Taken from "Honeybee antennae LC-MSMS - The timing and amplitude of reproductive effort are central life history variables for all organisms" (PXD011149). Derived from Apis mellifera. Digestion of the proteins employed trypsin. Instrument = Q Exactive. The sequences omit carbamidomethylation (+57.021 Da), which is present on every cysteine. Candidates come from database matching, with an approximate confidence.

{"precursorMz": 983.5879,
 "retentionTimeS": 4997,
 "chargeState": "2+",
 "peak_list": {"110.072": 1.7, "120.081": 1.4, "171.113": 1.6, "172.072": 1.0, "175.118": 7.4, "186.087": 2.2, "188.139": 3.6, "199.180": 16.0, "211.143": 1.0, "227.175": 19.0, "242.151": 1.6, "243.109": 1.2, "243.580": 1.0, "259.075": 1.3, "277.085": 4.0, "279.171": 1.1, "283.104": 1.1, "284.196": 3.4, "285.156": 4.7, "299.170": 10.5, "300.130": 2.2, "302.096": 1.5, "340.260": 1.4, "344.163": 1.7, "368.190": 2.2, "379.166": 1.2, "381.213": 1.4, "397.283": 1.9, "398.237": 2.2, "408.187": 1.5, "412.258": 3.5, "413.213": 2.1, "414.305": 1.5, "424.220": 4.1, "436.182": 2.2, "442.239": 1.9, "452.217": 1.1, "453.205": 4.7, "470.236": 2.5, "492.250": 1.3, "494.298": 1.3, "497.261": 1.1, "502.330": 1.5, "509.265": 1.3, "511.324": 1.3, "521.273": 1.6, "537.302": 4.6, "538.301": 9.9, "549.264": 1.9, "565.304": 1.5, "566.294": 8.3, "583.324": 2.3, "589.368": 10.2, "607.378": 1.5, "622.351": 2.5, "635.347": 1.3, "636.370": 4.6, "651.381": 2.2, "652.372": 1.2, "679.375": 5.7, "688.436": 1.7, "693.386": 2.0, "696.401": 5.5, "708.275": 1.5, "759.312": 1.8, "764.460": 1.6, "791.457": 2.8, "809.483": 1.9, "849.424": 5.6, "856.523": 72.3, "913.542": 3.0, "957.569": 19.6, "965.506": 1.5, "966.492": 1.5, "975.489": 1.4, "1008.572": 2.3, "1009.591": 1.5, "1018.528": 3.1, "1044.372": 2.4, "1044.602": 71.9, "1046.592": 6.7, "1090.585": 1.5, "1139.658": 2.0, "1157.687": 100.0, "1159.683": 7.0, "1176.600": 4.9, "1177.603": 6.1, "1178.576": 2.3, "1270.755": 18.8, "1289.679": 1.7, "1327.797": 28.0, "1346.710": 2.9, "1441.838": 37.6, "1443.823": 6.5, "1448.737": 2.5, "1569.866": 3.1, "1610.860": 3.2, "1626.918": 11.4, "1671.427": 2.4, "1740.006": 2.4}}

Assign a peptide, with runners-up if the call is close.
* LIIGQNGILSTPAVSTIIR	0.99

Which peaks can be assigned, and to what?
ion	m/z
y1 +R	175.118
y4 +TII	502.330
y5 +S	589.368
y6 +V	688.436
y8 +PA	856.523
y9 +T	957.569
y10 +S	1044.602
y11 +L	1157.687
y12 +I	1270.755
y13 +G	1327.797
y14 +N	1441.838
y15 +Q	1569.866
y16 +G	1626.918
y17 +I	1740.006
b2 +LI	227.175
b3 +I	340.260
b4 +G	397.283
b7 +QNG	696.401
b8 +I	809.483
b10 +LS	1009.591
y11-H2O	1139.658
b6-NH3	622.351
b7-NH3	679.375
a2	199.180
internal IG	171.113
internal NG	172.072
internal GQ	186.087
internal QN	243.109
internal IIG	284.196
internal NGI	285.156
internal IGQ	299.170
internal GQN	300.130
internal NGIL	398.237
internal IGQN	413.213

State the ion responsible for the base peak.
Assignment for m/z 1157.687: y11, i.e. the last 11 residues (LSTPAVSTIIR), charge 1+.

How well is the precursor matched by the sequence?
Compared with the calculated m/z (983.5884), the error amounts to -0.5 ppm.

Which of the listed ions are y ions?
y1, y4, y5, y6, y8, y9, y10, y11, y12, y13, y14, y15, y16 and y17.